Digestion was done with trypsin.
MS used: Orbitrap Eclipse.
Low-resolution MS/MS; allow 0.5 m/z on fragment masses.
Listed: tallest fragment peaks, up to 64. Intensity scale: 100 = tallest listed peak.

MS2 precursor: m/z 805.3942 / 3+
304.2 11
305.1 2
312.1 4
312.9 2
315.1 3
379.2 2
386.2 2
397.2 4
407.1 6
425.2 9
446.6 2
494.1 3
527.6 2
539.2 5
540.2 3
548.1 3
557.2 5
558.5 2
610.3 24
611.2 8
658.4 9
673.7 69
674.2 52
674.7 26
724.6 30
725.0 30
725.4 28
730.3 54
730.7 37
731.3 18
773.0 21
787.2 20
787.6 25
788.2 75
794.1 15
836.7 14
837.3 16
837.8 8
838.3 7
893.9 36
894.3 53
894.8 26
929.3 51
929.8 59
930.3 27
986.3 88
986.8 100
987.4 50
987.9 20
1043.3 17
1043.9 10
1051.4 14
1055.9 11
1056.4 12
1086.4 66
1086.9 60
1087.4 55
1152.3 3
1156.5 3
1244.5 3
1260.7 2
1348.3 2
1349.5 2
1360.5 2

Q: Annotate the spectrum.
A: 304.2: y2, 312.1: b3-H2O, 425.2: b4-H2O, 446.6: y7 2+, 539.2: b5-H2O, 548.1: y4, 557.2: b5, 610.3: b6-H2O, 611.2: b6-H2O M+1, 658.4: y17 3+, 673.7: y11 2+, 725.0: y19 3+, 730.3: y12 2+, 837.3: y14 2+, 894.3: y15 2+, 929.8: y16 2+, 986.8: y17 2+, 1043.3: y18 2+, 1056.4: b19 2+, 1086.4: y19 2+

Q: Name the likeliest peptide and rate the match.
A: EISLNANNVLPDELSKEEDER, almost certain

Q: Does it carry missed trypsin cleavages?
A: It contains 1, located after K16.